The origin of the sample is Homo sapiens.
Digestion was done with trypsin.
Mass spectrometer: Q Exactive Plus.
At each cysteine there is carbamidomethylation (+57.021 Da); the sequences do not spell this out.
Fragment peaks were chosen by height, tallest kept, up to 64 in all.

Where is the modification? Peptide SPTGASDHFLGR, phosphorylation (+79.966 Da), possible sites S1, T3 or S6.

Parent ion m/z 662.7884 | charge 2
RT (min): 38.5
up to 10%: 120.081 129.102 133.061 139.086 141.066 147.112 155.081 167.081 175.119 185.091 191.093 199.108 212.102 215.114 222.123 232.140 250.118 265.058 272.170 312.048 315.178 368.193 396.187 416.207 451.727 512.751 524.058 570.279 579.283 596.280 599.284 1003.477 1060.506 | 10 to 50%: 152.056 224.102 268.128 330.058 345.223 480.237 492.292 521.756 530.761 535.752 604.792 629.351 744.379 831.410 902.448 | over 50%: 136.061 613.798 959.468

A modification at S1 accounts for y10²⁺ at 530.761, y11²⁺ at 579.283 and y10 at 1060.506, whereas one at T3 does not. The ion evidence from y9²⁺ at 480.237, y7 at 831.410 and y9 at 959.468 matches a modified S1 and not a modification on S6. The modification is on S1: S(ph)PTGASDHFLGR.

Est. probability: 99%
Peak assignments:
mz,ion
120.081,imm. F
167.081,b2-H3PO4
175.119,y1
199.108,PT internal
215.114,y2-NH3
232.140,y2
265.058,b2
268.128,b3-H3PO4
345.223,y3
396.187,b5-H3PO4
416.207,y7²⁺
451.727,y8²⁺
480.237,y9²⁺
492.292,y4
521.756,y10-H2O²⁺
530.761,y10²⁺
570.279,y11-H2O²⁺
579.283,y11²⁺
613.798,prec-H3PO4²⁺
629.351,y5
744.379,y6
831.410,y7
902.448,y8
959.468,y9
1060.506,y10